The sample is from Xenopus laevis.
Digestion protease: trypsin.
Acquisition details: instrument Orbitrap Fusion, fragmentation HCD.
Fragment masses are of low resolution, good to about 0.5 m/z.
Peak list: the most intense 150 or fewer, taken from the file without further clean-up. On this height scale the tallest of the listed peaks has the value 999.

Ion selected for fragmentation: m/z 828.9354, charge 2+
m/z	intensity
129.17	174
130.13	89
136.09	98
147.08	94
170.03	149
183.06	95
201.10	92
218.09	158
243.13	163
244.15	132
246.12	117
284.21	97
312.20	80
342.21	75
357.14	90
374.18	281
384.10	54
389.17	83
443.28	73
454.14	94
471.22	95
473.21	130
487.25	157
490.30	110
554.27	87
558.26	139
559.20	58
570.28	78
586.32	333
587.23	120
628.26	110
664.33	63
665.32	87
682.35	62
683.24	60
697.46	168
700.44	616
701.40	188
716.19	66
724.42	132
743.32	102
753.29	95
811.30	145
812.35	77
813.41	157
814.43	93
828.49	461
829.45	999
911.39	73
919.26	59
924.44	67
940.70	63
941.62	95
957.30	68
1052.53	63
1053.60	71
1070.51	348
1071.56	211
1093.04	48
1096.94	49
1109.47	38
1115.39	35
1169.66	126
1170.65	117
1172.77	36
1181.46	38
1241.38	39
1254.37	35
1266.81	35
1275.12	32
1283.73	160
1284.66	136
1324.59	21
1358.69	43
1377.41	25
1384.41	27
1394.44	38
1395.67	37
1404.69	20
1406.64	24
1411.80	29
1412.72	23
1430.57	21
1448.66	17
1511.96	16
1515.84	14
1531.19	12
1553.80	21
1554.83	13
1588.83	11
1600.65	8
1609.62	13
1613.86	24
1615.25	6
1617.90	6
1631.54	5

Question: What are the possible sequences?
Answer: NMQNVEQLPLTLEK
Confidence in the match: almost certain

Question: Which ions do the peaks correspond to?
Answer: 129.17 y1-H2O, 147.08 y1, 218.09 a2, 246.12 b2, 357.14 b3-NH3, 374.18 b3, 389.17 y3, 471.22 b4-NH3 or y8++, 473.21 y4-NH3, 490.30 y4, 570.28 b5-NH3, 586.32 y5-NH3, 587.23 b5, 682.35 y6-H2O, 700.44 y6, 701.40 y6 M+1, 716.19 b6, 813.41 y7, 814.43 y7 M+1, 941.62 y8, 957.30 b8, 1053.60 y9-NH3, 1070.51 y9, 1071.56 y9 M+1, 1169.66 y10, 1170.65 y10 M+1, 1266.81 y11-NH3, 1283.73 y11, 1284.66 y11 M+1, 1411.80 y12, 1412.72 y12 M+1

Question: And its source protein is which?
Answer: Proteasome subunit beta (psmb1.S, Q7ZYL1), residues 183 to 196.

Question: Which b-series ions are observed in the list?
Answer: b2, b3, b5, b6 and b8.

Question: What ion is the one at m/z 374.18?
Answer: m/z 374.18, ion b3, the first 3 residues (NMQ), charge 1+.

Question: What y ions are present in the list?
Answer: y1, y3, y4, y6, y7, y8, y9, y10, y11 and y12.